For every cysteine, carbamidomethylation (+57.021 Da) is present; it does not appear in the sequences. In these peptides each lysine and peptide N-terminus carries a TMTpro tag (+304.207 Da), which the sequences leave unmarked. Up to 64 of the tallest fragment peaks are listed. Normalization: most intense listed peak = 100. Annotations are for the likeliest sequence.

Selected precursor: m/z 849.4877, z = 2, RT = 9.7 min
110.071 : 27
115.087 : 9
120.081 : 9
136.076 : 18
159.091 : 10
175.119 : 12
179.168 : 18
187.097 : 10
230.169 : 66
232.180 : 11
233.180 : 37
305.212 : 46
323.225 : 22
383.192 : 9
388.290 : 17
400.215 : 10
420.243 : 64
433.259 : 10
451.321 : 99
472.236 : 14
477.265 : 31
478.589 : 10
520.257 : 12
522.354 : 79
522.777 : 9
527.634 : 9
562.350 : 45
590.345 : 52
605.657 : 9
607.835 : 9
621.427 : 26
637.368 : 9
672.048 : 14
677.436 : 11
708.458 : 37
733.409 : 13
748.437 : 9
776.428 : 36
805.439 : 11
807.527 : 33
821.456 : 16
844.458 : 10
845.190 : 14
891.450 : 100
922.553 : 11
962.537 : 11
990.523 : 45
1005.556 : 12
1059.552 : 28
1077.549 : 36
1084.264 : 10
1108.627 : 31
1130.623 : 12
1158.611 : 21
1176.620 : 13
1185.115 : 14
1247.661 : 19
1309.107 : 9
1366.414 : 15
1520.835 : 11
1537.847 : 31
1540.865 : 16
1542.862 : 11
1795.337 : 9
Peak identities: 891.450 (b5) | 451.321 (y1) | 522.354 (y2) | 420.243 (b1) | 590.345 (b3) | 305.212 (whole tag) | 562.350 (a3) | 990.523 (b6) | 708.458 (y4) | 776.428 (b4) | 1077.549 (b7) | 807.527 (y5) | 477.265 (b2) | 1108.627 (y7) | 1059.552 (b7-H2O) | 621.427 (y3) | 1158.611 (b8-H2O) | 1247.661 (b9) | 1176.620 (b8) | 922.553 (y6) | 159.091 (imm. W) | 748.437 (a4)
Top candidate: DGIWDVSVAK, high, 99%
Calculated mass: 1696.9645 Da | Intensity explained: 58% | Cleavages seen: 9 of 9 | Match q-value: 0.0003 | Protein: WD repeat-containing protein 37 (WDR37, Q9Y2I8) | Position in protein: 157-166 | Taxon: Homo sapiens | Residues whose order the peaks leave open: none

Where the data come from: The sample is from Homo sapiens. Recorded for this sample: run type: fraction series; material: spinal cord tissue; extract: high-pH reversed-phase peptide fraction; fraction: 87. Protein digestion was performed with trypsin. Spectra from Orbitrap Astral, fragmentation method HCD.